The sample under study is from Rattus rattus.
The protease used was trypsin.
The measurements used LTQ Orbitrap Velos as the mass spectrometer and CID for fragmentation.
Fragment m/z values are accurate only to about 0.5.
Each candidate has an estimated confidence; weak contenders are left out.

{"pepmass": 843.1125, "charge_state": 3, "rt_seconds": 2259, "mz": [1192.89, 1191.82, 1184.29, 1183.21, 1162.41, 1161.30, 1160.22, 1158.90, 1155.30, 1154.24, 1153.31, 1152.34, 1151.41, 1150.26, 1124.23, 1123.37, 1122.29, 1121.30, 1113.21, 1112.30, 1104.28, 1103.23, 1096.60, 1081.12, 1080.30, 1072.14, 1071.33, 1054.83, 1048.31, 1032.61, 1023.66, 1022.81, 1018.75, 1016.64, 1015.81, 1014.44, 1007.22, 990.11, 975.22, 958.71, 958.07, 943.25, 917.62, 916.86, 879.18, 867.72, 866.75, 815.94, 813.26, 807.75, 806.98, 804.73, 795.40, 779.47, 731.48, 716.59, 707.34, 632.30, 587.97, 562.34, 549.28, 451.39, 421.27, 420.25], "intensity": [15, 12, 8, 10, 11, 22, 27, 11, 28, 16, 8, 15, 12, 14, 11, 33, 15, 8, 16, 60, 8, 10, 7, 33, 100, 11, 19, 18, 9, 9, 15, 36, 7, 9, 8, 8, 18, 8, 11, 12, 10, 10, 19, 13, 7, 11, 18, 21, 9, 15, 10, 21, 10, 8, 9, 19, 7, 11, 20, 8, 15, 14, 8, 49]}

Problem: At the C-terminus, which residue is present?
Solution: Residue: lysine (K).

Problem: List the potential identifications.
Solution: [+304.2054]-DEM[+15.9949]VATEQERTPLQQK[+304.2054] (prob. 99%)

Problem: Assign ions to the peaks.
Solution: 420.25 b1 | 421.27 b1 iso1 | 451.39 y1 | 549.28 b2 | 562.34 y2-NH3 | 716.59 y9(2+) | 795.40 b4 | 916.86 y13(2+) | 917.62 y5 | 975.22 b14(2+) | 990.11 y14(2+) | 1018.75 y6 | 1054.83 y15(2+) | 1096.60 b7

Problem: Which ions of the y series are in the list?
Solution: y1, y5, y6, y9, y13, y14 and y15.

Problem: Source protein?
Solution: Sarcoplasmic/endoplasmic reticulum calcium ATPase 2 (Atp2a2, P11507, Rattus norvegicus), residues 237 to 252 (shared; other genes: 1).

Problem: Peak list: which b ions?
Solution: b1, b2, b4, b7 and b14.